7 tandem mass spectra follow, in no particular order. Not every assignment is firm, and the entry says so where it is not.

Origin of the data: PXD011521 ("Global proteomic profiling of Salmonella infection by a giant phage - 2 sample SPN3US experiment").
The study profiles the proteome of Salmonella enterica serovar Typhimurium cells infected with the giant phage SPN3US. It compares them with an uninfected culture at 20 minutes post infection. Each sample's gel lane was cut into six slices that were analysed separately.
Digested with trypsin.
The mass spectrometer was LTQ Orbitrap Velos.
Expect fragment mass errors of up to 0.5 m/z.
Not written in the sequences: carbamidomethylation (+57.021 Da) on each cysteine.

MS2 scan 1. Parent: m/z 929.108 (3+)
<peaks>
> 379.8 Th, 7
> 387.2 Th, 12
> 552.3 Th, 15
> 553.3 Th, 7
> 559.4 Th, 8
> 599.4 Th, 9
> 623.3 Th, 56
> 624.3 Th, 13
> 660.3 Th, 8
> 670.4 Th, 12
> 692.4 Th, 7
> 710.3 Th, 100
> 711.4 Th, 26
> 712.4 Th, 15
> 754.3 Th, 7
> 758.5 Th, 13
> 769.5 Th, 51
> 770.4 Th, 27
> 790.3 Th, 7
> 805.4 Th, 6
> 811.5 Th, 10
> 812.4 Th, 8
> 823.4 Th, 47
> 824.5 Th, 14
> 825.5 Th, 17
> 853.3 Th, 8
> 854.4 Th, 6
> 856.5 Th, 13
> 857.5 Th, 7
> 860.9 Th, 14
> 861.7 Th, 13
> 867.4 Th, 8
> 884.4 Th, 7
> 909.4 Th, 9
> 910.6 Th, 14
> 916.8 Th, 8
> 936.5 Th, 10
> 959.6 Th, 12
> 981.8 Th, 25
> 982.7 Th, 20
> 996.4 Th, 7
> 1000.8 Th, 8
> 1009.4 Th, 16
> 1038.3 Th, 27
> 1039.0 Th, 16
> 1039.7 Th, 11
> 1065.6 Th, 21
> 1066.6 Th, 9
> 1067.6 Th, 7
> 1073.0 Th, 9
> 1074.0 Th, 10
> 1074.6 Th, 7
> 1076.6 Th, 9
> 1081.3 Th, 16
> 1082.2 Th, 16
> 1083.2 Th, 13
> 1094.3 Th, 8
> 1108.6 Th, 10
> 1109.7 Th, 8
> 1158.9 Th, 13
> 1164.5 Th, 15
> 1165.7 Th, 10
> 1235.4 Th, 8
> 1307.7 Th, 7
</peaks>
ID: DQIIEAVSAMSVM[Dioxidation]DVVELISAM[Oxidation]EEK
P(correct): 60%
Other candidates: DQIIEAVSAM[Dioxidation]SVMDVVELISAM[Oxidation]EEK (25%)
Fragment ions for the first candidate:
<peaks>
> 379.8 Th, 7 unassigned
> 387.2 Th, 12 y3-H2O
> 552.3 Th, 15 y4
> 553.3 Th, 7 y4 13C
> 559.4 Th, 8 unassigned
> 599.4 Th, 9 b5
> 623.3 Th, 56 y5
> 624.3 Th, 13 y5 13C
> 660.3 Th, 8 unassigned
> 670.4 Th, 12 b6
> 692.4 Th, 7 y6-H2O
> 710.3 Th, 100 y6
> 711.4 Th, 26 y6 13C
> 712.4 Th, 15 unassigned
> 754.3 Th, 7 unassigned
> 758.5 Th, 13 unassigned
> 769.5 Th, 51 b7
> 770.4 Th, 27 b7 13C
> 790.3 Th, 7 unassigned
> 805.4 Th, 6 y7-H2O
> 811.5 Th, 10 b15 2+
> 812.4 Th, 8 unassigned
> 823.4 Th, 47 y7
> 824.5 Th, 14 y7 13C
> 825.5 Th, 17 unassigned
> 853.3 Th, 8 unassigned
> 854.4 Th, 6 unassigned
> 856.5 Th, 13 b8
> 857.5 Th, 7 b8 13C
> 860.9 Th, 14 b16 2+
> 861.7 Th, 13 unassigned
> 867.4 Th, 8 unassigned
> 884.4 Th, 7 unassigned
> 909.4 Th, 9 b9-H2O
> 910.6 Th, 14 b9-NH3
> 916.8 Th, 8 unassigned
> 936.5 Th, 10 y8
> 959.6 Th, 12 unassigned
> 981.8 Th, 25 unassigned
> 982.7 Th, 20 unassigned
> 996.4 Th, 7 unassigned
> 1000.8 Th, 8 unassigned
> 1009.4 Th, 16 y18 2+
> 1038.3 Th, 27 unassigned
> 1039.0 Th, 16 unassigned
> 1039.7 Th, 11 unassigned
> 1065.6 Th, 21 y9
> 1066.6 Th, 9 y9 13C
> 1067.6 Th, 7 unassigned
> 1073.0 Th, 9 unassigned
> 1074.0 Th, 10 unassigned
> 1074.6 Th, 7 unassigned
> 1076.6 Th, 9 unassigned
> 1081.3 Th, 16 unassigned
> 1082.2 Th, 16 unassigned
> 1083.2 Th, 13 unassigned
> 1094.3 Th, 8 y20 2+
> 1108.6 Th, 10 b21-H2O 2+
> 1109.7 Th, 8 unassigned
> 1158.9 Th, 13 y21 2+
> 1164.5 Th, 15 y10
> 1165.7 Th, 10 y10 13C
> 1235.4 Th, 8 unassigned
> 1307.7 Th, 7 unassigned
</peaks>

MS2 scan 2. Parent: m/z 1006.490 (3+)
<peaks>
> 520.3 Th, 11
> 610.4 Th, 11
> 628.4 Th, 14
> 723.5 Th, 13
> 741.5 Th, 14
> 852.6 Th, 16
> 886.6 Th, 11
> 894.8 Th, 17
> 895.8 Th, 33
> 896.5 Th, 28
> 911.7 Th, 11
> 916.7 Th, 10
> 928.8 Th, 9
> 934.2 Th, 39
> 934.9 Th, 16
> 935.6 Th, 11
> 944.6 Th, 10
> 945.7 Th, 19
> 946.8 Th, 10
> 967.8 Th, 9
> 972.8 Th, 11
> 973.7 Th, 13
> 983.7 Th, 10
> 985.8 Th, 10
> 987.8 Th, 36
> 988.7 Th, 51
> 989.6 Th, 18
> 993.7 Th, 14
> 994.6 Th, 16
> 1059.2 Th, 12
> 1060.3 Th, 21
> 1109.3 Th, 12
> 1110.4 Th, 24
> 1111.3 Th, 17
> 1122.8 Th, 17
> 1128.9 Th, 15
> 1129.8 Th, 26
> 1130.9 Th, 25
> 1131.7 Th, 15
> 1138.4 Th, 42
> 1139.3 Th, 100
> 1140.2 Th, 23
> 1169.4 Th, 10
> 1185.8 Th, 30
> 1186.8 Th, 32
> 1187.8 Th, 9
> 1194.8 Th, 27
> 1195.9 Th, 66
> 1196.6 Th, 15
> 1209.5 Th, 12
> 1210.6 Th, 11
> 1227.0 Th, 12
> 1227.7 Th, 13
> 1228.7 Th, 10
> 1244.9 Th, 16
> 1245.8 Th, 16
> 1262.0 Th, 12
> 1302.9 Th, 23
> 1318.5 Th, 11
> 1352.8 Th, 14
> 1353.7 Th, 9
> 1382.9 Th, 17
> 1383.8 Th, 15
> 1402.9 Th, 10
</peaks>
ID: TLAQDVLGTTQVP[Oxidation]YGDEVFDFGKPFEK
P(correct): 20%
Other candidates: TLAQDVLGTTQVPYGDEVFDFGKP[Oxidation]FEK (5%)
Fragment ions for the first candidate:
<peaks>
> 520.3 Th, 11 y4
> 610.4 Th, 11 b6-H2O
> 628.4 Th, 14 b6
> 723.5 Th, 13 b7-H2O
> 741.5 Th, 14 b7
> 852.6 Th, 16 y7
> 886.6 Th, 11 unassigned
> 894.8 Th, 17 unassigned
> 895.8 Th, 33 y15 2+
> 896.5 Th, 28 unassigned
> 911.7 Th, 11 y24 3+
> 916.7 Th, 10 unassigned
> 928.8 Th, 9 unassigned
> 934.2 Th, 39 unassigned
> 934.9 Th, 16 unassigned
> 935.6 Th, 11 unassigned
> 944.6 Th, 10 unassigned
> 945.7 Th, 19 y16 2+
> 946.8 Th, 10 unassigned
> 967.8 Th, 9 unassigned
> 972.8 Th, 11 unassigned
> 973.7 Th, 13 unassigned
> 983.7 Th, 10 unassigned
> 985.8 Th, 10 unassigned
> 987.8 Th, 36 unassigned
> 988.7 Th, 51 unassigned
> 989.6 Th, 18 unassigned
> 993.7 Th, 14 unassigned
> 994.6 Th, 16 unassigned
> 1059.2 Th, 12 unassigned
> 1060.3 Th, 21 y18 2+
> 1109.3 Th, 12 unassigned
> 1110.4 Th, 24 unassigned
> 1111.3 Th, 17 unassigned
> 1122.8 Th, 17 unassigned
> 1128.9 Th, 15 unassigned
> 1129.8 Th, 26 unassigned
> 1130.9 Th, 25 unassigned
> 1131.7 Th, 15 unassigned
> 1138.4 Th, 42 unassigned
> 1139.3 Th, 100 y20 2+
> 1140.2 Th, 23 unassigned
> 1169.4 Th, 10 unassigned
> 1185.8 Th, 30 b22 2+
> 1186.8 Th, 32 unassigned
> 1187.8 Th, 9 unassigned
> 1194.8 Th, 27 unassigned
> 1195.9 Th, 66 y21 2+
> 1196.6 Th, 15 unassigned
> 1209.5 Th, 12 unassigned
> 1210.6 Th, 11 unassigned
> 1227.0 Th, 12 unassigned
> 1227.7 Th, 13 b12
> 1228.7 Th, 10 b12 13C
> 1244.9 Th, 16 unassigned
> 1245.8 Th, 16 unassigned
> 1262.0 Th, 12 unassigned
> 1302.9 Th, 23 y23 2+
> 1318.5 Th, 11 unassigned
> 1352.8 Th, 14 unassigned
> 1353.7 Th, 9 unassigned
> 1382.9 Th, 17 unassigned
> 1383.8 Th, 15 unassigned
> 1402.9 Th, 10 unassigned
</peaks>

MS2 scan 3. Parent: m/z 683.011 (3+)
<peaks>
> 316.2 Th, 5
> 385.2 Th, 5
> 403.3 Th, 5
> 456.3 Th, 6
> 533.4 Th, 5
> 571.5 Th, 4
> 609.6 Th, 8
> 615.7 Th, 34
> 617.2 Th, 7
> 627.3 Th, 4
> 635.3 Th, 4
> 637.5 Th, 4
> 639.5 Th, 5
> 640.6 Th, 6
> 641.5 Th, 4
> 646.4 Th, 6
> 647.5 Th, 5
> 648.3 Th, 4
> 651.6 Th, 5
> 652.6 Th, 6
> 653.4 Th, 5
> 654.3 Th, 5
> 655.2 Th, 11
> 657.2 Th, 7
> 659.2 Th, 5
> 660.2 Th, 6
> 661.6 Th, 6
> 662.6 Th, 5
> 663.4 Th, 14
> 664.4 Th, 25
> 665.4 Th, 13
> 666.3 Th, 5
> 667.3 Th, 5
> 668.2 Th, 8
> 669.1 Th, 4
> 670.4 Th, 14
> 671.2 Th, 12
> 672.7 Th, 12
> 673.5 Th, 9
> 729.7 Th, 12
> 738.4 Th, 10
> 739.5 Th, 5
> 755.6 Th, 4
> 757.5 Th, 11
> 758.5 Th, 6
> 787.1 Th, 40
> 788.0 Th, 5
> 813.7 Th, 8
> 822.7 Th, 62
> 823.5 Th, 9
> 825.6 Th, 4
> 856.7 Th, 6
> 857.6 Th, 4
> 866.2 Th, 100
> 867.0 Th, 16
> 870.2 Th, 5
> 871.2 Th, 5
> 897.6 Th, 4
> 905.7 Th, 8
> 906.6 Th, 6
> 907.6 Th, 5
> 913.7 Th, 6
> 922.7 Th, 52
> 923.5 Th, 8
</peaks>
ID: SDLSADIN[Deamidated]EHLIVELYSK
P(correct): 60%
Other candidates: SDLSADINEHLIVELYSK as its M+1 isotope (30%)
Fragment ions for the first candidate:
<peaks>
> 316.2 Th, 5 b3
> 385.2 Th, 5 unassigned
> 403.3 Th, 5 b4
> 456.3 Th, 6 unassigned
> 533.4 Th, 5 unassigned
> 571.5 Th, 4 unassigned
> 609.6 Th, 8 unassigned
> 615.7 Th, 34 y10 2+ or y16 3+
> 617.2 Th, 7 unassigned
> 627.3 Th, 4 unassigned
> 635.3 Th, 4 unassigned
> 637.5 Th, 4 unassigned
> 639.5 Th, 5 unassigned
> 640.6 Th, 6 unassigned
> 641.5 Th, 4 unassigned
> 646.4 Th, 6 unassigned
> 647.5 Th, 5 unassigned
> 648.3 Th, 4 unassigned
> 651.6 Th, 5 unassigned
> 652.6 Th, 6 unassigned
> 653.4 Th, 5 unassigned
> 654.3 Th, 5 unassigned
> 655.2 Th, 11 b12 2+
> 657.2 Th, 7 unassigned
> 659.2 Th, 5 unassigned
> 660.2 Th, 6 unassigned
> 661.6 Th, 6 unassigned
> 662.6 Th, 5 unassigned
> 663.4 Th, 14 unassigned
> 664.4 Th, 25 y11-H2O 2+
> 665.4 Th, 13 unassigned
> 666.3 Th, 5 unassigned
> 667.3 Th, 5 unassigned
> 668.2 Th, 8 unassigned
> 669.1 Th, 4 unassigned
> 670.4 Th, 14 unassigned
> 671.2 Th, 12 unassigned
> 672.7 Th, 12 unassigned
> 673.5 Th, 9 unassigned
> 729.7 Th, 12 y12 2+
> 738.4 Th, 10 y6
> 739.5 Th, 5 y6 13C
> 755.6 Th, 4 unassigned
> 757.5 Th, 11 unassigned
> 758.5 Th, 6 unassigned
> 787.1 Th, 40 y13 2+
> 788.0 Th, 5 unassigned
> 813.7 Th, 8 unassigned
> 822.7 Th, 62 y14 2+
> 823.5 Th, 9 unassigned
> 825.6 Th, 4 unassigned
> 856.7 Th, 6 unassigned
> 857.6 Th, 4 unassigned
> 866.2 Th, 100 y15 2+
> 867.0 Th, 16 unassigned
> 870.2 Th, 5 unassigned
> 871.2 Th, 5 unassigned
> 897.6 Th, 4 unassigned
> 905.7 Th, 8 unassigned
> 906.6 Th, 6 unassigned
> 907.6 Th, 5 unassigned
> 913.7 Th, 6 unassigned
> 922.7 Th, 52 y16 2+
> 923.5 Th, 8 unassigned
</peaks>

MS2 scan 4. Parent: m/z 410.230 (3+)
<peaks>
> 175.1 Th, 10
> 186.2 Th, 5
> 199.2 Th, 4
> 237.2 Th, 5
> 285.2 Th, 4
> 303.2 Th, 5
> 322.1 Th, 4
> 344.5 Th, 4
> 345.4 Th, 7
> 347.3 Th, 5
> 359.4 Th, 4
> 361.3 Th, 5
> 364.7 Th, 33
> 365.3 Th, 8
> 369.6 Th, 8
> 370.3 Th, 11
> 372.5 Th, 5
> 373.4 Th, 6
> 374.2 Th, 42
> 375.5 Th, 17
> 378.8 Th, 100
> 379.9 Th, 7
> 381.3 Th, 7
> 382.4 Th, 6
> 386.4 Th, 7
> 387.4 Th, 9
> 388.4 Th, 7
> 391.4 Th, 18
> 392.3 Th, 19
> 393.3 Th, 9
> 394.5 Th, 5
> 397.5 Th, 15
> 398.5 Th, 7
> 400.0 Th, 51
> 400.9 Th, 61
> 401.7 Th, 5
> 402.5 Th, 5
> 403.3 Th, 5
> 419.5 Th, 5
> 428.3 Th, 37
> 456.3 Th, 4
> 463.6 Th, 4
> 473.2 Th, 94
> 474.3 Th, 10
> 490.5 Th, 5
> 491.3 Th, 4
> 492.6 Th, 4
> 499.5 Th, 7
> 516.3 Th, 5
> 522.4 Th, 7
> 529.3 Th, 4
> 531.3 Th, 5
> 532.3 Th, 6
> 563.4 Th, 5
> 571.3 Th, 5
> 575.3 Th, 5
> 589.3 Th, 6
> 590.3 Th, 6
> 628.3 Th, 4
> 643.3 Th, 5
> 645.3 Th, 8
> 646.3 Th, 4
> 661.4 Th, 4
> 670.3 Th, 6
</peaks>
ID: GKVPM[Oxidation]NIVAQR
P(correct): 65%
Other candidates: GKVP[Oxidation]MNIVAQR (10%)
Fragment ions for the first candidate:
<peaks>
> 175.1 Th, 10 y1
> 186.2 Th, 5 b2
> 199.2 Th, 4 unassigned
> 237.2 Th, 5 unassigned
> 285.2 Th, 4 unassigned
> 303.2 Th, 5 y2
> 322.1 Th, 4 unassigned
> 344.5 Th, 4 unassigned
> 345.4 Th, 7 unassigned
> 347.3 Th, 5 unassigned
> 359.4 Th, 4 unassigned
> 361.3 Th, 5 unassigned
> 364.7 Th, 33 unassigned
> 365.3 Th, 8 b4-NH3
> 369.6 Th, 8 unassigned
> 370.3 Th, 11 unassigned
> 372.5 Th, 5 unassigned
> 373.4 Th, 6 unassigned
> 374.2 Th, 42 y3
> 375.5 Th, 17 unassigned
> 378.8 Th, 100 b7 2+
> 379.9 Th, 7 unassigned
> 381.3 Th, 7 unassigned
> 382.4 Th, 6 unassigned
> 386.4 Th, 7 unassigned
> 387.4 Th, 9 unassigned
> 388.4 Th, 7 unassigned
> 391.4 Th, 18 y10 3+
> 392.3 Th, 19 unassigned
> 393.3 Th, 9 unassigned
> 394.5 Th, 5 unassigned
> 397.5 Th, 15 unassigned
> 398.5 Th, 7 unassigned
> 400.0 Th, 51 unassigned
> 400.9 Th, 61 unassigned
> 401.7 Th, 5 unassigned
> 402.5 Th, 5 unassigned
> 403.3 Th, 5 unassigned
> 419.5 Th, 5 unassigned
> 428.3 Th, 37 b8 2+
> 456.3 Th, 4 unassigned
> 463.6 Th, 4 unassigned
> 473.2 Th, 94 y4
> 474.3 Th, 10 y4 13C
> 490.5 Th, 5 unassigned
> 491.3 Th, 4 unassigned
> 492.6 Th, 4 unassigned
> 499.5 Th, 7 unassigned
> 516.3 Th, 5 unassigned
> 522.4 Th, 7 unassigned
> 529.3 Th, 4 b5
> 531.3 Th, 5 unassigned
> 532.3 Th, 6 unassigned
> 563.4 Th, 5 unassigned
> 571.3 Th, 5 unassigned
> 575.3 Th, 5 unassigned
> 589.3 Th, 6 unassigned
> 590.3 Th, 6 unassigned
> 628.3 Th, 4 unassigned
> 643.3 Th, 5 b6
> 645.3 Th, 8 unassigned
> 646.3 Th, 4 unassigned
> 661.4 Th, 4 unassigned
> 670.3 Th, 6 unassigned
</peaks>

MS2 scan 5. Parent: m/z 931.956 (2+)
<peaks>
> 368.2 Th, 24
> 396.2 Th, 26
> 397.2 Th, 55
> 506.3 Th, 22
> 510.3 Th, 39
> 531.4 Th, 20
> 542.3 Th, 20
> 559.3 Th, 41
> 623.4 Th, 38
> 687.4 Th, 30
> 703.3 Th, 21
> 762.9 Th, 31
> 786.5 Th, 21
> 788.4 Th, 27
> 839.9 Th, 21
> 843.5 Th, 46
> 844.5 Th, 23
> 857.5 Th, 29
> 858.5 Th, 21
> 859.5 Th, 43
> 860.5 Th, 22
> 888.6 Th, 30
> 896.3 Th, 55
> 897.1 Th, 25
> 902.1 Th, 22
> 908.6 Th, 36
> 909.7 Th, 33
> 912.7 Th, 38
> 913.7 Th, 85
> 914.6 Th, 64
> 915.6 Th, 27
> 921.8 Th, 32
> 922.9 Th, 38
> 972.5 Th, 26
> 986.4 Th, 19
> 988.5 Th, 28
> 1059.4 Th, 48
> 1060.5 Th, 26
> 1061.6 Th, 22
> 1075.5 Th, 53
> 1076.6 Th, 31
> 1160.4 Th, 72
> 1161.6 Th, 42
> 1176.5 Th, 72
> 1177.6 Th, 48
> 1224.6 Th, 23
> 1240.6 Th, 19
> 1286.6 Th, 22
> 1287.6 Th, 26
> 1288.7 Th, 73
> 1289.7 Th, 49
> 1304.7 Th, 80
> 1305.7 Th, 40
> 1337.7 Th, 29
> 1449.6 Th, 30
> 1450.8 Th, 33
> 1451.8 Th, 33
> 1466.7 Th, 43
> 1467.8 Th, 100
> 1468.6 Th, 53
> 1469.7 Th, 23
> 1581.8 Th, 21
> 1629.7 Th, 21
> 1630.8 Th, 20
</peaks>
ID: none found

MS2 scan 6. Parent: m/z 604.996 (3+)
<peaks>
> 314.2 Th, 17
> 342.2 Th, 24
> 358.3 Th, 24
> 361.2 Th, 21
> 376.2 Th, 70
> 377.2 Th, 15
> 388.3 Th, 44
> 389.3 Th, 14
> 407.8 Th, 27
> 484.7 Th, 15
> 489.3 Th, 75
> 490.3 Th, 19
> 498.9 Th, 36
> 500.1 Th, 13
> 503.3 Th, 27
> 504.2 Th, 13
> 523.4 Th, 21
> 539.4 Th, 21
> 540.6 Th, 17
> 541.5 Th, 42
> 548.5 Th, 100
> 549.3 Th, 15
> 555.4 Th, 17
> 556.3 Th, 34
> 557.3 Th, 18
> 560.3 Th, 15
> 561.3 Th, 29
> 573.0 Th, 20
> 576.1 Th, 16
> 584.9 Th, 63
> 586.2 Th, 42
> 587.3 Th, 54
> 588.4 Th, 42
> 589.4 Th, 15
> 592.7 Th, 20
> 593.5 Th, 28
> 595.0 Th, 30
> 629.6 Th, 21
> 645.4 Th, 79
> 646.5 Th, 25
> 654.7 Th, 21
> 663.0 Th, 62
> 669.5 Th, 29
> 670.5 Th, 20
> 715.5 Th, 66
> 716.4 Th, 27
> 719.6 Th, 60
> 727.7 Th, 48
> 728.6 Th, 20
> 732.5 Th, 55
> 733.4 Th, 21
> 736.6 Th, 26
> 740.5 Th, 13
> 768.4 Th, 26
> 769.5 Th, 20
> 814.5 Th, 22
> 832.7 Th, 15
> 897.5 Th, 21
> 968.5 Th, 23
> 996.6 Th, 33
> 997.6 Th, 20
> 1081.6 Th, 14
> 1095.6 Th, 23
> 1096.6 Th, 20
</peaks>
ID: GGNIDVLVQ[Deamidated]ALSGVLNSR
P(correct): 90%
Other candidates: none close
Calculated mass: 1811.9741 Da; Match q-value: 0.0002
Fragment ions:
<peaks>
> 314.2 Th, 17 unassigned
> 342.2 Th, 24 b4
> 358.3 Th, 24 unassigned
> 361.2 Th, 21 unassigned
> 376.2 Th, 70 y3
> 377.2 Th, 15 y3 13C
> 388.3 Th, 44 unassigned
> 389.3 Th, 14 unassigned
> 407.8 Th, 27 unassigned
> 484.7 Th, 15 unassigned
> 489.3 Th, 75 y4
> 490.3 Th, 19 y4 13C
> 498.9 Th, 36 unassigned
> 500.1 Th, 13 unassigned
> 503.3 Th, 27 unassigned
> 504.2 Th, 13 unassigned
> 523.4 Th, 21 y10 2+
> 539.4 Th, 21 unassigned
> 540.6 Th, 17 unassigned
> 541.5 Th, 42 b11 2+
> 548.5 Th, 100 unassigned
> 549.3 Th, 15 unassigned
> 555.4 Th, 17 unassigned
> 556.3 Th, 34 b6
> 557.3 Th, 18 unassigned
> 560.3 Th, 15 unassigned
> 561.3 Th, 29 unassigned
> 573.0 Th, 20 y11 2+
> 576.1 Th, 16 unassigned
> 584.9 Th, 63 b12 2+
> 586.2 Th, 42 unassigned
> 587.3 Th, 54 unassigned
> 588.4 Th, 42 y5
> 589.4 Th, 15 y5 13C
> 592.7 Th, 20 unassigned
> 593.5 Th, 28 unassigned
> 595.0 Th, 30 unassigned
> 629.6 Th, 21 y12 2+
> 645.4 Th, 79 y6
> 646.5 Th, 25 y6 13C
> 654.7 Th, 21 unassigned
> 663.0 Th, 62 b14 2+
> 669.5 Th, 29 b7
> 670.5 Th, 20 unassigned
> 715.5 Th, 66 y7-NH3
> 716.4 Th, 27 y7-NH3 13C
> 719.6 Th, 60 b15 2+
> 727.7 Th, 48 unassigned
> 728.6 Th, 20 unassigned
> 732.5 Th, 55 y7
> 733.4 Th, 21 y7 13C
> 736.6 Th, 26 y14 2+
> 740.5 Th, 13 a8
> 768.4 Th, 26 b8
> 769.5 Th, 20 unassigned
> 814.5 Th, 22 unassigned
> 832.7 Th, 15 unassigned
> 897.5 Th, 21 b9
> 968.5 Th, 23 b10
> 996.6 Th, 33 unassigned
> 997.6 Th, 20 unassigned
> 1081.6 Th, 14 b11
> 1095.6 Th, 23 unassigned
> 1096.6 Th, 20 unassigned
</peaks>

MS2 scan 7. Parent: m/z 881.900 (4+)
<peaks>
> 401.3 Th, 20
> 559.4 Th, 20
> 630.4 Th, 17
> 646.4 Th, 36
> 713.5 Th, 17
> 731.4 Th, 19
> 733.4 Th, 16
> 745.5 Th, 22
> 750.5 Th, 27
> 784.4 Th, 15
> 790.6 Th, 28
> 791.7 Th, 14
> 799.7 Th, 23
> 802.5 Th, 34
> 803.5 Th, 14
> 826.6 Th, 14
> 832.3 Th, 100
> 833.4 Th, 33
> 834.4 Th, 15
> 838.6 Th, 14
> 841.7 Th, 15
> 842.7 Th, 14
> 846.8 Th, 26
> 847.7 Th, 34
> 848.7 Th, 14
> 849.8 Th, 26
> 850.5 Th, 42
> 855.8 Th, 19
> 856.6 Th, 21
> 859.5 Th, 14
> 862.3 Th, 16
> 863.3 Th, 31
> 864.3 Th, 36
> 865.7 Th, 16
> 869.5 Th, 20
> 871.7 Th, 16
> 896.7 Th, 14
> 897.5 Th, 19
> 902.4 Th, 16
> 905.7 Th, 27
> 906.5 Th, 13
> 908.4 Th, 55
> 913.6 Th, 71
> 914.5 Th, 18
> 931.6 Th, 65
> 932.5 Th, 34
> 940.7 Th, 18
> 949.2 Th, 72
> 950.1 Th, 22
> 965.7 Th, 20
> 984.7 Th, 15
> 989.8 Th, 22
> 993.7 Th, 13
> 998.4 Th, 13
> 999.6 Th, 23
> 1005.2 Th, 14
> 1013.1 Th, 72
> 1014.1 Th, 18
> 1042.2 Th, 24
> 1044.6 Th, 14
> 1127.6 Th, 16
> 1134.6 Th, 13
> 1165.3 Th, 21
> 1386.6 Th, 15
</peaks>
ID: LDAATMQAPVSDADIQAYYDQHVDQ[Deamidated]FTQPER
P(correct): 35%
Other candidates: LDAATMQAPVSDADIQAYYDQHVDQFTQPER as its M+1 isotope (25%); LDAATMQAPVSDADIQAYYDQ[Deamidated]HVDQFTQPER (15%); LDAATMQAPVSDADIQ[Deamidated]AYYDQHVDQFTQPER (5%)
Fragment ions for the first candidate:
<peaks>
> 401.3 Th, 20 y3
> 559.4 Th, 20 unassigned
> 630.4 Th, 17 y5
> 646.4 Th, 36 unassigned
> 713.5 Th, 17 unassigned
> 731.4 Th, 19 b7
> 733.4 Th, 16 unassigned
> 745.5 Th, 22 unassigned
> 750.5 Th, 27 b15 2+
> 784.4 Th, 15 b8-H2O
> 790.6 Th, 28 unassigned
> 791.7 Th, 14 unassigned
> 799.7 Th, 23 unassigned
> 802.5 Th, 34 b8
> 803.5 Th, 14 b8 13C
> 826.6 Th, 14 unassigned
> 832.3 Th, 100 y13 2+
> 833.4 Th, 33 unassigned
> 834.4 Th, 15 unassigned
> 838.6 Th, 14 unassigned
> 841.7 Th, 15 unassigned
> 842.7 Th, 14 unassigned
> 846.8 Th, 26 unassigned
> 847.7 Th, 34 unassigned
> 848.7 Th, 14 unassigned
> 849.8 Th, 26 b17 2+
> 850.5 Th, 42 unassigned
> 855.8 Th, 19 unassigned
> 856.6 Th, 21 unassigned
> 859.5 Th, 14 unassigned
> 862.3 Th, 16 unassigned
> 863.3 Th, 31 unassigned
> 864.3 Th, 36 unassigned
> 865.7 Th, 16 unassigned
> 869.5 Th, 20 unassigned
> 871.7 Th, 16 unassigned
> 896.7 Th, 14 unassigned
> 897.5 Th, 19 unassigned
> 902.4 Th, 16 unassigned
> 905.7 Th, 27 unassigned
> 906.5 Th, 13 unassigned
> 908.4 Th, 55 unassigned
> 913.6 Th, 71 unassigned
> 914.5 Th, 18 unassigned
> 931.6 Th, 65 b18 2+
> 932.5 Th, 34 unassigned
> 940.7 Th, 18 unassigned
> 949.2 Th, 72 y15 2+
> 950.1 Th, 22 unassigned
> 965.7 Th, 20 unassigned
> 984.7 Th, 15 unassigned
> 989.8 Th, 22 unassigned
> 993.7 Th, 13 unassigned
> 998.4 Th, 13 b10
> 999.6 Th, 23 unassigned
> 1005.2 Th, 14 unassigned
> 1013.1 Th, 72 b19 2+
> 1014.1 Th, 18 unassigned
> 1042.2 Th, 24 unassigned
> 1044.6 Th, 14 unassigned
> 1127.6 Th, 16 y18 2+
> 1134.6 Th, 13 b21 2+
> 1165.3 Th, 21 unassigned
> 1386.6 Th, 15 b14
</peaks>